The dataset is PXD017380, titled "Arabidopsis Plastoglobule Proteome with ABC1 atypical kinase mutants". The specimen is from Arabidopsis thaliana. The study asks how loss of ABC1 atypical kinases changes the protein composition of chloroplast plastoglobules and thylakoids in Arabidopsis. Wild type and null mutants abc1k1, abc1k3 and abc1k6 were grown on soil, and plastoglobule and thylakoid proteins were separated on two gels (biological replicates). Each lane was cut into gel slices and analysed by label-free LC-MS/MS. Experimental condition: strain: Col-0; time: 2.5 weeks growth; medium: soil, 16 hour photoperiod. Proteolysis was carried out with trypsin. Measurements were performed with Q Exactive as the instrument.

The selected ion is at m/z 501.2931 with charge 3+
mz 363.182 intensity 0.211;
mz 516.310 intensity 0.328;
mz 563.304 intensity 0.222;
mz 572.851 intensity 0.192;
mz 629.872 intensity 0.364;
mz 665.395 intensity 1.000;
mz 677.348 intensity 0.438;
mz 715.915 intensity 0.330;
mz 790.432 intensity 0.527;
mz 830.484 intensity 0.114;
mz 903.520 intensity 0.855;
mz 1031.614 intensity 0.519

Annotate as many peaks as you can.
563.304,y5
677.348,y6
790.432,y7
903.520,y8
1031.614,y9
516.310,y9^2
572.851,y10^2
629.872,y11^2
665.395,y12^2
715.915,y13^2

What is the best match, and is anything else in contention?
#1 ATANIKLLNSIESK (0.99)

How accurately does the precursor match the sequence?
From the calculated m/z, 501.2910, an error of +4.2 ppm follows.

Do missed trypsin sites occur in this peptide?
Missed cleavage count: 1; located after K6.

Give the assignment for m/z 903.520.
m/z 903.520: y8, the last 8 residues (LLNSIESK), charge 1+.

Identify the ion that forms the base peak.
The ion y12^2 accounts for m/z 665.395: the last 12 residues (ANIKLLNSIESK), charge 2+.